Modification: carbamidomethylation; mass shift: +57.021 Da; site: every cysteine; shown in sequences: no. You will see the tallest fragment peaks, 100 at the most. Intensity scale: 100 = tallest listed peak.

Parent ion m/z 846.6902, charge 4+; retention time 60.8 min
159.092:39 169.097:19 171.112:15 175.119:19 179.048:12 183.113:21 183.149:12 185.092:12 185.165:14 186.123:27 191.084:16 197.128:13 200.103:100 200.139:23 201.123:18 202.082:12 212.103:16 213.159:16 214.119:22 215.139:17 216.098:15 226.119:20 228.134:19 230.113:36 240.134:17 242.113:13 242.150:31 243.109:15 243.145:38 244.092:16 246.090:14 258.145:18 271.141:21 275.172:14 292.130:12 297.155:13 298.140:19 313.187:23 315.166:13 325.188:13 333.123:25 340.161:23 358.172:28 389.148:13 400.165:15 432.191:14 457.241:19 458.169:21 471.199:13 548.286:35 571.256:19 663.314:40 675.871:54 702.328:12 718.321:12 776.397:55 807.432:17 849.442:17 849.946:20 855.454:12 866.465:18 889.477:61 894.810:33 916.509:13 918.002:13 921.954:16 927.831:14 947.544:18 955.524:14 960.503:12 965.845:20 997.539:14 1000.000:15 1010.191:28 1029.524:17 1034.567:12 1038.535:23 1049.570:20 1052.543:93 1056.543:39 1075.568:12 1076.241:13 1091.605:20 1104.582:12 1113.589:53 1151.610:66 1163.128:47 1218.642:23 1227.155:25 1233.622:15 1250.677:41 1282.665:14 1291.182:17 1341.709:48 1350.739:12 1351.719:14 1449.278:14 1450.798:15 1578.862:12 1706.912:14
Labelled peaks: 275.172 [y(2)+], 548.286 [y(4)+], 663.314 [y(5)+], 776.397 [y(6)+], 889.477 [y(7)+], 1052.543 [y(8)+], 1151.610 [y(9)+], 1250.677 [y(10)+], 1578.862 [y(13)+], 1706.912 [y(14)+], 918.002 [y(15)++], 1113.589 [y(18)++], 1163.128 [y(19)++], 1227.155 [y(20)++], 1291.182 [y(21)++], 1341.709 [y(22)++], 894.810 [y(22)+++], 927.831 [y(23)+++], 965.845 [y(24)+++], 1038.535 [y(26)+++], 200.103 [b(3)+], 271.141 [b(4)+], 358.172 [b(5)+], 702.328 [b(8)+], 258.145 [y(2)-NH3+], 1104.582 [y(18)-H2O++], 1218.642 [y(20)-NH3++], 1282.665 [y(21)-NH3++], 340.161 [b(5)-H2O+], 471.199 [b(6)-H2O+], 243.145 [a(4)+], 183.113 [internal VT-H2O], 186.123 [internal NV-CO], 200.139 [internal AK], 201.123 [internal VT], 212.103 [internal TQ-H2O], 214.119 [internal NV], 228.134 [internal QV], 230.113 [internal TQ], 242.150 [internal LQ], 246.090 [internal MN], 297.155 [internal NVT-H2O], 315.166 [internal NVT], 333.123 [internal SMN], 389.148 [internal LDC], 432.191 [internal SMNV], 457.241 [internal VTQQ]
Peptide: AGAASMNVTQQVEYVKQEAKVVYLLDCLQK, 0.99
Modifications: only the fixed ones
Elemental formula: C148H243N39O47S2
Explained intensity: 60%
Bonds covered: 21 of 29
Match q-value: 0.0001
Protein: ATP-dependent RNA helicase abstrakt (abs, Q9V3C0)
Residues: 397-426
Order taken from the database: A1-A3, E13-V15, E18-K20, C27-L28, Q29-K30

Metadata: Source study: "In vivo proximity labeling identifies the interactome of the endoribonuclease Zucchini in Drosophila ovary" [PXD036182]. The sample comes from Drosophila melanogaster. Experimental condition: material: ovary; genotype: transgenic Zucchini-TurboID; treatment: bait: Zucchini-TurboID; extract: streptavidin-enriched biotinylated peptides. Proteolysis: trypsin. Instrument: Orbitrap Eclipse, HCD.